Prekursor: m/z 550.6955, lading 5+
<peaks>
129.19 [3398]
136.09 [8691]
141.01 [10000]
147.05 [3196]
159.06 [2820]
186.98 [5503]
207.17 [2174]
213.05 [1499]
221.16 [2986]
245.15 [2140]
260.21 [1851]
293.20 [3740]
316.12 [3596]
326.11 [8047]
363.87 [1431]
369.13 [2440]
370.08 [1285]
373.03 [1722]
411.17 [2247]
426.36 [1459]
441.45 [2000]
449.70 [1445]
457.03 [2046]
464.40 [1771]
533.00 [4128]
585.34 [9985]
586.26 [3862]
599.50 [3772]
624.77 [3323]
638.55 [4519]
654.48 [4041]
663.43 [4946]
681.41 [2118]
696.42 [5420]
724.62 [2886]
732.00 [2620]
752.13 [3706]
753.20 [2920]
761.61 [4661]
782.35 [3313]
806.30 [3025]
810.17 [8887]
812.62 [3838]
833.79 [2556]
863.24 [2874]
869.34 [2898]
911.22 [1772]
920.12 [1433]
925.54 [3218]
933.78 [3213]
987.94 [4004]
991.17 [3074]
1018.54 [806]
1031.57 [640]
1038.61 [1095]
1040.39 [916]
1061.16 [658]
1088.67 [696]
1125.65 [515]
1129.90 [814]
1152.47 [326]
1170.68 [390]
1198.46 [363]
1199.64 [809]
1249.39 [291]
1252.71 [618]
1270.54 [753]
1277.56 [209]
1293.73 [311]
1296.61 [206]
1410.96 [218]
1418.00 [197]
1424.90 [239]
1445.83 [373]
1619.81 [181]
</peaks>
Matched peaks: -
Sequences that fit: no confident match
Observed mass: 2748.441 Da

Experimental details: Sample: Xenopus laevis. The sample: material: egg extract; extract: biotinylated H3.3 N-terminal tail peptide pull-down, streptavidin beads. Proteolytic enzyme: trypsin. Spectra were acquired by HCD fragmentation; the instrument was Orbitrap Fusion. Fragment masses are of low resolution, good to about 0.5 m/z.